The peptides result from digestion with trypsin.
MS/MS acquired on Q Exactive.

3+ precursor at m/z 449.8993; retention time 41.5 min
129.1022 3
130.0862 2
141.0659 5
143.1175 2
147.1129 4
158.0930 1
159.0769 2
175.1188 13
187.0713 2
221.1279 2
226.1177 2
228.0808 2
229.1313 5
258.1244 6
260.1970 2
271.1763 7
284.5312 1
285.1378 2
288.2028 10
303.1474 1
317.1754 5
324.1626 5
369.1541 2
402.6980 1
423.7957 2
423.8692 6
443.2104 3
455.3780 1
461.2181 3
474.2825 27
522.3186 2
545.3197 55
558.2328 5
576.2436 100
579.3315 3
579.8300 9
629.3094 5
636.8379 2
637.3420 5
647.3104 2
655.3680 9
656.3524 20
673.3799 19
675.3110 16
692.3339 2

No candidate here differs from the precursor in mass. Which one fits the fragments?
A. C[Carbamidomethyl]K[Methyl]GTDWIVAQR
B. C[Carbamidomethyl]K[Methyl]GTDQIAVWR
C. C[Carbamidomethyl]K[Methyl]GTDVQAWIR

C; C[Carbamidomethyl]K[Methyl]GTDVQAWIR. Number of matched b and y ions: 4 for A, 4 for B and 9 for C.

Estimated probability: 90%
Peaks accounted for: 141.0659 is GT-H2O internal; 158.0930 is y_1-NH3; 159.0769 is GT internal; 175.1188 is y_1; 229.1313 is y_3-NH3++; 258.1244 is AW internal; 271.1763 is y_2-NH3; 285.1378 is b_2-H2O; 288.2028 is y_2; 303.1474 is b_2; 443.2104 is b_4-H2O; 461.2181 is b_4; 474.2825 is y_3; 545.3197 is y_4; 558.2328 is b_5-H2O; 576.2436 is b_5; 656.3524 is y_5-NH3; 673.3799 is y_5; 675.3110 is b_6